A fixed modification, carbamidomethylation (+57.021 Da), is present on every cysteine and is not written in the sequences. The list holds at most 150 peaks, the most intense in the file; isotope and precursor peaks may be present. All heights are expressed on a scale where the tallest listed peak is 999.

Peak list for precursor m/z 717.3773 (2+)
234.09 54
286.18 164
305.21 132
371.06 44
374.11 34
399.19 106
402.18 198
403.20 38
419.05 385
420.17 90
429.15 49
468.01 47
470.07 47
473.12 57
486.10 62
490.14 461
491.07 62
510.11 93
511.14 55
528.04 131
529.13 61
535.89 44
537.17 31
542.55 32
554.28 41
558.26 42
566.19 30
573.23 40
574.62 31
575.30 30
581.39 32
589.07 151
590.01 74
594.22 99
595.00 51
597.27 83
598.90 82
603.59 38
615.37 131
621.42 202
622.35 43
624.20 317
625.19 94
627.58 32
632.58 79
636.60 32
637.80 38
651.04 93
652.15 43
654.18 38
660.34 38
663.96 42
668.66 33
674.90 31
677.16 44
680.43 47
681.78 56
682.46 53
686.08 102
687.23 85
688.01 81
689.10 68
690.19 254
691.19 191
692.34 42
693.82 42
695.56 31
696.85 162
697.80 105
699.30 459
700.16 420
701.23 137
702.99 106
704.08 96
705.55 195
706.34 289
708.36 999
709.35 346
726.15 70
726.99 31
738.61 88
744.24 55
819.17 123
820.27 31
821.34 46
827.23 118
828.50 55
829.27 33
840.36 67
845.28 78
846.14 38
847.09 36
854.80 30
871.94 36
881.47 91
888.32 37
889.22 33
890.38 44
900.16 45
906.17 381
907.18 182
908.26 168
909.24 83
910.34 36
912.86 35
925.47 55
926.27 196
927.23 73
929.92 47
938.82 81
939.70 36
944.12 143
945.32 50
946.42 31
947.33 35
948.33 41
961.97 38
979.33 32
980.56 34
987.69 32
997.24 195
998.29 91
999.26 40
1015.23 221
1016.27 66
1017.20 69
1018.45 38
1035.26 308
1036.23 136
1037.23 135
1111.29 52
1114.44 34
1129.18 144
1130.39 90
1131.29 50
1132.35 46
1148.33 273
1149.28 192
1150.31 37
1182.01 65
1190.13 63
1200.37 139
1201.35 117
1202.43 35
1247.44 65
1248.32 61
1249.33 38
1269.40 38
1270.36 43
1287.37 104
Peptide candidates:
#1 SVVLESETVANASK (prob. 99%)
PTMs: none
Monoisotopic mass: 1432.7409 Da
Precursor error: -0.6 ppm
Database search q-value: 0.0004
Source protein: THAP4-like heme-binding domain-containing protein (KP509_20G052500, A0A8T2SFB9)
Location: 104-117
Species: Ceratopteris richardii
Annotation: 305.21: y3; 419.05: y4; 490.14: y5; 589.07: y6; 690.19: y7; 819.17: y8; 906.17: y9; 1035.26: y10; 1148.33: y11; 1247.44: y12; 624.20: y12^2; 286.18: b3; 399.19: b4; 528.04: b5; 744.24: b7; 845.28: b8; 944.12: b9; 1015.23: b10; 1129.18: b11; 1200.37: b12; 1287.37: b13; 888.32: y9-18; 510.11: b5-18; 726.15: b7-18; 827.23: b8-18; 926.27: b9-18; 997.24: b10-18; 1111.29: b11-18; 1269.40: b13-18; 1270.36: b13-17; 371.06: a4; 615.37: b6 or y12-18^2; 708.36: prec-18^2; 420.17: y4 13C; 491.07: y5 13C; 529.13: b5 13C; 590.01: y6 13C; 726.99: b7-18 13C; 820.27: y8 13C; 846.14: b8 13C; 907.18: y9 13C; 927.23: b9-18 13C; 998.29: b10-18 13C; 1016.27: b10 13C; 1036.23: y10 13C; 1149.28: y11 13C; 1201.35: b12 13C; 1248.32: y12 13C

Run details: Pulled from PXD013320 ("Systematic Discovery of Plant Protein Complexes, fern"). Sample origin: Ceratopteris richardii. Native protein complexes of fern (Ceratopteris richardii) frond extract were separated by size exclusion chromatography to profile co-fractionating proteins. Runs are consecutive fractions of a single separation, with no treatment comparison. Sample conditions: run type: fraction series; material: frond extract; extract: native extract, size exclusion chromatography. Digestion enzyme: trypsin. Measured on Orbitrap Fusion. Fragments were measured at unit resolution, so match them within 0.5 m/z.